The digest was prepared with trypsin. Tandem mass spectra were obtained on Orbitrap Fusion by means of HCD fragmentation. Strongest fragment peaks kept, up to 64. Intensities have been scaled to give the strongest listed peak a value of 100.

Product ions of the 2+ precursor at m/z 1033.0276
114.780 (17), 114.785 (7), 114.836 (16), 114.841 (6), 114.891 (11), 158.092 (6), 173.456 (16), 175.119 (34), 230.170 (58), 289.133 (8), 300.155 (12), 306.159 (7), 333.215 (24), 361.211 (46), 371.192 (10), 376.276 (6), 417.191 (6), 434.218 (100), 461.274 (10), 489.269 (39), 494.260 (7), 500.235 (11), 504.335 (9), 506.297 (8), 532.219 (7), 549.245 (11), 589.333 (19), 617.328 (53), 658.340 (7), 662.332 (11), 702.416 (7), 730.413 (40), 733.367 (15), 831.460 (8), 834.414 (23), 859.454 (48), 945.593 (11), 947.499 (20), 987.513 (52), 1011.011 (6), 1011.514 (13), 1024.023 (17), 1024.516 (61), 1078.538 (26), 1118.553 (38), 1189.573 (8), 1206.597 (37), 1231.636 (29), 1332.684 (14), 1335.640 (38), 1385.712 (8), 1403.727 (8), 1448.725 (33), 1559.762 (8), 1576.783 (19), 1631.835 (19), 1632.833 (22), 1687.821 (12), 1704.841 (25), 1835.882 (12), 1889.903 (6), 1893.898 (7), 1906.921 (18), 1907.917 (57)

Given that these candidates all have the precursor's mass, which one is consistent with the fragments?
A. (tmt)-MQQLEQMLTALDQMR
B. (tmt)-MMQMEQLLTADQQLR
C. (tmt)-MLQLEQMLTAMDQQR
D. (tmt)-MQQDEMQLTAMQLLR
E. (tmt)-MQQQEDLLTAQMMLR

Option A: (tmt)-MQQLEQMLTALDQMR. Matched ions (b and y): 25 for A, 3 for B, 3 for C, 7 for D and 7 for E.

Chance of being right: 99%
Marked peaks:
434.218,y3
1024.516,p-NH3++
230.170,whole tag
617.328,b3
987.513,b6
859.454,b5
361.211,b1
730.413,b4
489.269,b2
1118.553,b7
1335.640,y11
1206.597,y10
175.119,y1
1448.725,y12
1231.636,b8
1078.538,y9
1704.841,y14
333.215,a1
834.414,y7
1632.833,b12 isotope
947.499,y8
589.333,a3
1631.835,b12
1576.783,y13
1024.023,p-H2O++
733.367,y6
1332.684,b9
1687.821,y14-NH3
300.155,internal ALD
549.245,y4
662.332,y5
461.274,a2
371.192,internal QLE
1189.573,y10-NH3
1559.762,y13-NH3
831.460,a5
1385.712,b10-H2O
1403.727,b10
289.133,y2-NH3
532.219,y4-NH3
702.416,a4
306.159,y2
158.092,y1-NH3
417.191,y3-NH3